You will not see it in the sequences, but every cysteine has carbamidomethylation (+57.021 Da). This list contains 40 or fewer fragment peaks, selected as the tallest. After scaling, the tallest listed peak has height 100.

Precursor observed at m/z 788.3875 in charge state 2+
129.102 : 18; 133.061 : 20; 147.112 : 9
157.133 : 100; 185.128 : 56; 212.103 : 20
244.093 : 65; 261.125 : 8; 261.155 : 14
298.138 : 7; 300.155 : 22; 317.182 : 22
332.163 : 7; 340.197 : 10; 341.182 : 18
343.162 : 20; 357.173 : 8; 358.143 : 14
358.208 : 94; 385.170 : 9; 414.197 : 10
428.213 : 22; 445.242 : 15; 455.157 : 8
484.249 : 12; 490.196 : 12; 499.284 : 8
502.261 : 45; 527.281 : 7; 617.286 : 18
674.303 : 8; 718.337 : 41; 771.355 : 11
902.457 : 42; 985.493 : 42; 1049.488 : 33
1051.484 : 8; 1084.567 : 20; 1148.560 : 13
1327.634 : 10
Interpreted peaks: 147.112: y1 +K; 261.155: y2 +N; 358.208: y3 +P; 445.242: y4 +S; 502.261: y5 +G; 617.286: y6 +D; 718.337: y7 +T; 902.457: y9 +LA; 1049.488: y10 +M(ox); 1148.560: y11 +V; 185.128: b2 +AI; 300.155: b3 +D; 428.213: b4 +Q; 527.281: b5 +V; 129.102: y1-H2O; 340.197: y3-H2O; 341.182: y3-NH3; 484.249: y5-H2O; 771.355: y8-H2O; 985.493: y10-CH4SO; 1084.567: y11-CH4SO; 157.133: a2; 499.284: a5; 212.103: int(PN); 244.093: int(DQ); 261.125: int(M(ox)L); 332.163: int(M(ox)LA); 343.162: int(DQV); 357.173: int(IDQ); 490.196: int(DQVM(ox))
Possible sequences:
1. AIDQVM(ox)LATDGSPNK | 0.99
Chemical formula: C65H110N18O25S
Mass error: -0.4 ppm
Explained intensity: 87%
Bonds covered: 12 of 14
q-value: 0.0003
Observed mass: 1574.760 Da

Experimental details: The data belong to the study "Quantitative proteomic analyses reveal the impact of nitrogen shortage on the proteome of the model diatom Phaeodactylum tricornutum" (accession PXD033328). Species of origin: Phaeodactylum tricornutum. Conditions of this sample: strain: Pt1 CCMP2561; material: cells; time: 7 days. Proteins were digested with trypsin. Instrument and fragmentation method: Q Exactive HF, HCD.